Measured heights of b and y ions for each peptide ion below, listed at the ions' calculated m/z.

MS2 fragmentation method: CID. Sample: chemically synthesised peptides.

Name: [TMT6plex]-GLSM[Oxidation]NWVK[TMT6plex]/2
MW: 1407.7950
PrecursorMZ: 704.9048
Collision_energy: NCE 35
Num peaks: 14
287.192 200 b1
376.276 999 y1
400.276 430 b2
475.344 430 y2
487.308 230 b3
634.343 100 b4
661.423 290 y3
748.386 170 b5
775.466 220 y4
922.502 80 y5
934.465 350 b6
1009.534 330 y6
1033.534 699 b7
1122.618 20 y7

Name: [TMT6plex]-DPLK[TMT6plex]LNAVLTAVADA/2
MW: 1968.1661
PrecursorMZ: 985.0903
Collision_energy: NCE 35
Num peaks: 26
345.197 110 b1
442.250 20 b2
547.272 20 y6
555.334 20 b3
605.882 180 b7(2+)
655.416 360 b8(2+)
660.356 30 y7
711.958 490 b9(2+)
759.425 20 y8
762.482 440 b10(2+)
764.469 30 y13(2+)
798.000 549 b11(2+)
830.462 40 y9
847.534 909 b12(2+)
883.053 400 b13(2+)
912.592 90 b4
940.567 999 b14(2+)
944.505 70 y10
1025.676 30 b5
1139.719 20 b6
1210.756 70 b7
1309.824 100 b8
1414.847 10 y12
1422.908 70 b9
1523.956 20 b10
1624.984 110 y14

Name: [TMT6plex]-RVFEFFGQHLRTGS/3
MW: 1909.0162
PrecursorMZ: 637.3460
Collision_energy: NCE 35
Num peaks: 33
193.639 29 b1(2+)
243.174 29 b2(2+)
316.708 59 b3(2+)
335.685 176 y6(2+)
381.229 587 b4(2+)
386.271 88 b1
420.220 294 y4
428.225 118 y8(2+)
454.763 264 b5(2+)
485.340 59 b2
501.759 147 y9(2+)
528.297 294 b6(2+)
533.304 558 y5
556.808 411 b7(2+)
575.294 235 y10(2+)
620.837 999 b8(2+)
670.363 617 y6
689.367 705 b9(2+)
713.349 59 y12(2+)
745.909 352 b10(2+)
761.451 294 b4
762.883 147 y13(2+)
798.422 235 y7
823.959 59 b11(2+)
855.443 617 y8
874.483 59 b12(2+)
902.994 59 b13(2+)
908.519 206 b5
1002.512 176 y9
1055.588 88 b6
1112.609 88 b7
1149.580 147 y10
1240.668 176 b8

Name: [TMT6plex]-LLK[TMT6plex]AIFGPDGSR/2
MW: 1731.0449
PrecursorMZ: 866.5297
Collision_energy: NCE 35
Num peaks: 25
319.172 549 y3
343.254 70 b1
456.338 50 b2
531.252 40 y5
572.897 50 b6(2+)
588.274 180 y6
601.407 30 b7(2+)
638.864 60 y10(2+)
695.406 130 y11(2+)
707.447 220 b9(2+)
735.342 160 y7
735.958 110 b10(2+)
779.474 80 b11(2+)
813.596 260 b3
848.426 140 y8
884.633 170 b4
919.463 160 y9
997.717 240 b5
1144.786 230 b6
1201.807 90 b7
1276.721 90 y10
1298.860 10 b8
1389.805 120 y11
1413.887 999 b9
1557.940 80 b11

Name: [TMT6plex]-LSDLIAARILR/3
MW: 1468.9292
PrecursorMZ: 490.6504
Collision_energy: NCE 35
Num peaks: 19
175.119 50 y1
288.203 10 y2
314.716 20 y5(2+)
343.254 10 b1
350.235 10 y6(2+)
401.287 30 y3
406.777 10 y7(2+)
430.286 10 b2
463.319 999 y8(2+)
520.832 10 y9(2+)
535.332 80 b8(2+)
545.313 420 b3
564.348 30 y10(2+)
591.874 60 b9(2+)
648.416 220 b10(2+)
658.397 290 b4
699.462 10 y6
771.481 40 b5
842.518 10 b6

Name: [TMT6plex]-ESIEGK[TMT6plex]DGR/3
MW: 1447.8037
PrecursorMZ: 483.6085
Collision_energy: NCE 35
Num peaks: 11
175.119 20 y1
232.140 260 y2
359.213 20 b1
381.227 90 y5(2+)
446.245 30 b2
545.806 40 y8(2+)
551.829 30 b6(2+)
559.329 30 b3
609.343 999 b7(2+)
637.853 60 b8(2+)
688.371 50 b4

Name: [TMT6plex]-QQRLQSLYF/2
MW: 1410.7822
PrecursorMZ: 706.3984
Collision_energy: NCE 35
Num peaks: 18
329.150 110 y2
358.229 80 b1
378.240 30 b4(2+)
442.234 240 y3
486.287 310 b2
527.788 50 y8(2+)
542.327 649 b7(2+)
623.859 999 b8(2+)
642.388 100 b3
657.324 30 y5
755.473 30 b4
770.408 10 y6
883.531 80 b5
926.509 30 y7
970.563 40 b6
1054.568 70 y8
1083.647 140 b7
1246.711 20 b8

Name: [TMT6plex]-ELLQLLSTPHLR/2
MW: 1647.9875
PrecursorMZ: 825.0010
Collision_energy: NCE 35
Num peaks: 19
359.213 375 b1
472.297 437 b2
522.315 437 y4
585.381 437 b3
623.362 187 y5
681.403 125 b10(2+)
710.394 687 y6
713.440 999 b4
737.945 62 b11(2+)
826.524 125 b5
936.562 437 y8
939.608 437 b6
1026.640 125 b7
1064.621 437 y9
1127.687 62 b8
1177.705 375 y10
1290.789 250 y11
1361.799 62 b10
1474.883 62 b11

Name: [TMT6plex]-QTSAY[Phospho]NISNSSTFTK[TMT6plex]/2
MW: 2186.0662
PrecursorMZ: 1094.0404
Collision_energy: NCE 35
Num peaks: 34
358.229 529 b1
376.276 579 y1
459.276 639 b2
477.323 500 y2
546.308 320 b3
550.793 10 y8(2+)
607.335 40 y9(2+)
617.346 330 b4
624.392 410 y3
725.440 310 y4
785.871 70 y11(2+)
812.472 460 y5
821.390 30 y12(2+)
860.375 430 b5
864.906 110 y13(2+)
899.504 679 y6
915.430 20 y14(2+)
974.418 539 b6
1013.547 999 y7
1087.502 60 b7
1100.578 450 y8
1174.534 100 b8
1213.663 220 y9
1288.577 320 b9
1327.706 280 y10
1375.609 110 b10
1462.641 10 b11
1563.689 20 b12
1570.735 140 y11
1641.772 170 y12
1710.757 110 b13
1728.804 170 y13
1811.805 110 b14
1829.852 210 y14

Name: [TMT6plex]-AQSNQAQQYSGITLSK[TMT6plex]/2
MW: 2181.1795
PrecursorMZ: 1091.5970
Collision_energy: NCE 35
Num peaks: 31
376.276 304 y1
429.266 195 b2
463.308 652 y2
516.298 130 b3
576.392 391 y3
630.341 304 b4
677.440 999 y4
758.399 803 b5
776.930 22 y12(2+)
790.524 109 y5
829.437 673 b6
847.545 565 y6
934.577 912 y7
941.497 43 y15(2+)
957.495 825 b7
1085.554 43 b8
1097.640 326 y8
1225.699 413 y9
1248.617 478 b9
1335.649 413 b10
1353.758 413 y10
1392.671 239 b11
1424.795 521 y11
1505.755 608 b12
1552.853 109 y12
1606.802 217 b13
1666.896 130 y13
1719.886 152 b14
1753.928 174 y14
1806.918 152 b15
1881.987 87 y15

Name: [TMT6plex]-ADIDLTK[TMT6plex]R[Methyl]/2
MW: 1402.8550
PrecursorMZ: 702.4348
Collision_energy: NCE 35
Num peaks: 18
301.207 70 b1
380.766 330 y4(2+)
416.234 519 b2
438.279 30 y5(2+)
494.821 739 y6(2+)
529.318 120 b3
546.393 80 y2
552.335 110 y7(2+)
608.371 180 b7(2+)
644.345 999 b4
647.440 80 y3
757.429 50 b5
760.524 819 y4
858.477 70 b6
875.551 110 y5
988.635 340 y6
1103.662 50 y7
1215.735 160 b7

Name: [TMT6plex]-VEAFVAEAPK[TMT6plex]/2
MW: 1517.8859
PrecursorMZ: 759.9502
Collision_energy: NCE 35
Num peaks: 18
329.239 130 b1
376.276 549 y1
458.281 290 b2
473.328 999 y2
529.318 330 b3
544.366 450 y3
673.408 220 y4
676.387 669 b4
744.445 549 y5
775.455 569 b5
843.514 320 y6
846.492 420 b6
975.535 809 b7
990.582 280 y7
1046.572 729 b8
1061.619 230 y8
1143.625 40 b9
1190.662 240 y9